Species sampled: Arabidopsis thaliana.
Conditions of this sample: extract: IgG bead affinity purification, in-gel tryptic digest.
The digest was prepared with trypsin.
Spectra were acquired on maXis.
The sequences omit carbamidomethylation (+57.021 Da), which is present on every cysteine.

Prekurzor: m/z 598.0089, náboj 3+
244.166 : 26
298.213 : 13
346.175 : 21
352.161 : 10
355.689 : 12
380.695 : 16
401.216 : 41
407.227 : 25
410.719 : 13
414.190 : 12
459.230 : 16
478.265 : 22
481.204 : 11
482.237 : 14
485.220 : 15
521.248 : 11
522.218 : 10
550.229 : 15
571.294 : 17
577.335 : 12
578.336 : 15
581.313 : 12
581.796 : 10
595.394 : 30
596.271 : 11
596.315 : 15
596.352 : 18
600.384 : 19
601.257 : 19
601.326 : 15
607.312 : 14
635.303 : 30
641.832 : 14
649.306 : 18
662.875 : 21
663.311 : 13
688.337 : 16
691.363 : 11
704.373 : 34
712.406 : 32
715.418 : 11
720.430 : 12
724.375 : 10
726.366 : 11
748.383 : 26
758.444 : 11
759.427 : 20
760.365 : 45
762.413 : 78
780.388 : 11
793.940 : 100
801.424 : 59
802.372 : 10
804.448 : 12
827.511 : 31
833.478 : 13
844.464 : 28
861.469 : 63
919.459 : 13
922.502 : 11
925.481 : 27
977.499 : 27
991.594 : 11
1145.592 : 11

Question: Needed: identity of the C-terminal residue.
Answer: That is arginine (R).

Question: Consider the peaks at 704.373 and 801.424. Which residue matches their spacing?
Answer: Spacing 97.051 -> proline (P), residue mass 97.053.

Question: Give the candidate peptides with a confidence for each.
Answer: {"AILLVHDTKPPFLDGR": "99%"}

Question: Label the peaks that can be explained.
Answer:
y6	704.373
y7	801.424
y7^2	401.216
y10	1145.592
y11^2	641.832
y12^2	691.363
y14^2	804.448
b3	298.213
b9	991.594

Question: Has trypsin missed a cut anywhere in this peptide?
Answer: None were missed.

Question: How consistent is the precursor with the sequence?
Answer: The calculated m/z comes out at 598.0087, for an error of +0.3 ppm.